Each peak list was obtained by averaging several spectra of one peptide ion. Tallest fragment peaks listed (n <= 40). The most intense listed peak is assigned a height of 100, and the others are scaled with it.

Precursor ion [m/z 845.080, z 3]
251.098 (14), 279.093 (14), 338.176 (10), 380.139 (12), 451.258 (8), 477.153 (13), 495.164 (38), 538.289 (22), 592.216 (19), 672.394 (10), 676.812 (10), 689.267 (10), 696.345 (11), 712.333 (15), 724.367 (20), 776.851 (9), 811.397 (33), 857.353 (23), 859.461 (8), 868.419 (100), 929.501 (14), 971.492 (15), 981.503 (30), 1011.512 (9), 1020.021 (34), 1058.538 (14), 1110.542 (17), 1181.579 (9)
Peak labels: a(2)+ (251.098), b(2)+ (279.093), y(2)+ (338.176), b(3)+ (380.139), y(3)+ (451.258), b(4)-H2O+ (477.153), b(4)+ (495.164), y(4)+ (538.289), b(5)+ (592.216), b(6)+ (689.267), y(5)+ (724.367), y(6)+ (811.397), b(8)+ (857.353), y(7)+ (868.419), y(18)++ (971.492), y(8)+ (981.503), y(19)-NH3++ (1011.512), y(19)++ (1020.021), y(9)+ (1110.542), y(10)+ (1181.579)
Sequence: DYTDPPPAPLVDAAELGSWSLYR
Certainty: very strong, 99%
Next best: -
Modifications: none
Chemical formula: C116H169N27O37
Monoisotopic mass: 2532.2173 Da
Matched intensity: 83%

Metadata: Source organism: Zea mays. Fragmentation type: CID.